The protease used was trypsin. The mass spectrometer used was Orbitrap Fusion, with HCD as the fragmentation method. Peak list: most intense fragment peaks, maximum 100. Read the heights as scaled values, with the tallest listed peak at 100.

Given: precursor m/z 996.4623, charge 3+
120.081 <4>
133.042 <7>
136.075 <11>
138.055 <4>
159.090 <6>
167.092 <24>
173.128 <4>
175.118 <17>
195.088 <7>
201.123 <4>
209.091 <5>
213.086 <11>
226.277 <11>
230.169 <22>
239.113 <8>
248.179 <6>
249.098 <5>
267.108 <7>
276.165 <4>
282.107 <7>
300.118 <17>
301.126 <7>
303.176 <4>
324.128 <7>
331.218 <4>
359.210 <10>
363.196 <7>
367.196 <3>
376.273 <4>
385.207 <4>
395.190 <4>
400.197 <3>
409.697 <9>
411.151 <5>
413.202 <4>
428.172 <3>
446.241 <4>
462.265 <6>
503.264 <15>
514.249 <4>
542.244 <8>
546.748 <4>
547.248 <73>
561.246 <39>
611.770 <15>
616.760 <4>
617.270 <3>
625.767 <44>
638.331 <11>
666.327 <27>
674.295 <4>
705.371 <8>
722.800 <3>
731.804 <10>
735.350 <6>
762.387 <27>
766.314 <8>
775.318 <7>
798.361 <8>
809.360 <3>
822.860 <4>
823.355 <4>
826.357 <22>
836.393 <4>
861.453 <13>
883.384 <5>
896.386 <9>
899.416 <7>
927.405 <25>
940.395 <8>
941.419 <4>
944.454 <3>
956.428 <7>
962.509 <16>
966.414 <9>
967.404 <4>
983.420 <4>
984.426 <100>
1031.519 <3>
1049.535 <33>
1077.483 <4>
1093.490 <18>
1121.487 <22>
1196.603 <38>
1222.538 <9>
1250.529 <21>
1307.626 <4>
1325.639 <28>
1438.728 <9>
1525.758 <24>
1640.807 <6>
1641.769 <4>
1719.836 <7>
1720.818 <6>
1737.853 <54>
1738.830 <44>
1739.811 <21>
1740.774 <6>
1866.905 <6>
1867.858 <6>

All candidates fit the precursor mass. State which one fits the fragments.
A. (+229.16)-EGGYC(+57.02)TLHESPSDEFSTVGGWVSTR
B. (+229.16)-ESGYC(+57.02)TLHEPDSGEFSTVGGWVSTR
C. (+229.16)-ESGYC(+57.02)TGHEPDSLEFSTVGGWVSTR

The answer is C, (+229.16)-ESGYC(+57.02)TGHEPDSLEFSTVGGWVSTR. Count the b and y ions that match: 13 for A, 19 for B and 29 for C.

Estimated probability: 0.99
Peak annotations:
- immonium F, 120.081
- immonium C(cam), 133.042
- immonium Y, 136.075
- immonium W, 159.090
- GH-CO internal, 167.092
- SL-CO internal, 173.128
- y1, 175.118
- GH internal, 195.088
- SL internal, 201.123
- PD internal, 213.086
- whole tag, 230.169
- HE-CO internal, 239.113
- HE-H2O internal, 249.098
- HE internal, 267.108
- y2, 276.165
- PDS-H2O internal, 282.107
- PDS internal, 300.118
- GGW internal, 301.126
- GHE internal, 324.128
- a1, 331.218
- b1, 359.210
- y3, 363.196
- VGGW internal, 400.197
- PDSL internal, 413.202
- b2, 446.241
- y4, 462.265
- b3, 503.264
- PDSLE internal, 542.244
- b8 2+, 561.246
- b9-H2O 2+, 616.760
- b9 2+, 625.767
- a4, 638.331
- b4, 666.327
- b10 2+, 674.295
- y6, 705.371
- b11-H2O 2+, 722.800
- b11 2+, 731.804
- y7, 762.387
- b12-H2O 2+, 766.314
- b12 2+, 775.318
- a5, 798.361
- b13-H2O 2+, 822.860
- b13-H2O 2+ 13C, 823.355
- b5, 826.357
- y8, 861.453
- b14 2+, 896.386
- a6, 899.416
- b6, 927.405
- a7, 956.428
- y9, 962.509
- b7-H2O, 966.414
- b7, 984.426
- y10-H2O, 1031.519
- y10, 1049.535
- a8, 1093.490
- b8, 1121.487
- y11, 1196.603
- a9, 1222.538
- b9, 1250.529
- y12-H2O, 1307.626
- y12, 1325.639
- y13, 1438.728
- y14, 1525.758
- y16-H2O, 1719.836
- y16-NH3, 1720.818
- y16, 1737.853